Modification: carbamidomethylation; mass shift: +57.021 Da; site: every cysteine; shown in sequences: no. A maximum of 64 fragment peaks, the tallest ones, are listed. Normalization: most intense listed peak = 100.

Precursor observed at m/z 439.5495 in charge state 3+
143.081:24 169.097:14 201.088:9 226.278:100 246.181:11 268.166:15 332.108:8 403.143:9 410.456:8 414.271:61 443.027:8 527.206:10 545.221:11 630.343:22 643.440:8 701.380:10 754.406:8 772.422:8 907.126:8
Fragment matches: 246.181 y2, 414.271 y4, 630.343 y6, 701.380 y7, 772.422 y8, 143.081 b2, 545.221 b6, 754.406 y8-H2O, 527.206 b6-H2O, 169.097 int(PA), 201.088 int(EA), 268.166 int(PAV), 332.108 int(SDE), 403.143 int(ASDE)
Proposed peptide: AAASDEAATDPAVK (0.90)
Modified residues: none
Chemical formula: C54H89N15O23
Calculated mass: 1315.6256 Da
Mass error: +0.8 ppm
Intensity explained: 62%
Bond coverage: 6 of 13
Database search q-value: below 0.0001
Taxon: Chlamydomonas reinhardtii
Measured neutral mass: 1315.627 Da
Residues the ladder does not order: A3-E6, T9-D10, P11-A12, V13-K14

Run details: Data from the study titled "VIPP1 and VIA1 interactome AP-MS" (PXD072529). Organisms in this study: Synechocystis sp. PCC 6803 and Chlamydomonas reinhardtii. Sample details: extract: co-immunoprecipitation eluate, in-gel trypsin digest. Enzymatic digestion was performed using trypsin. Fragmentation method: HCD.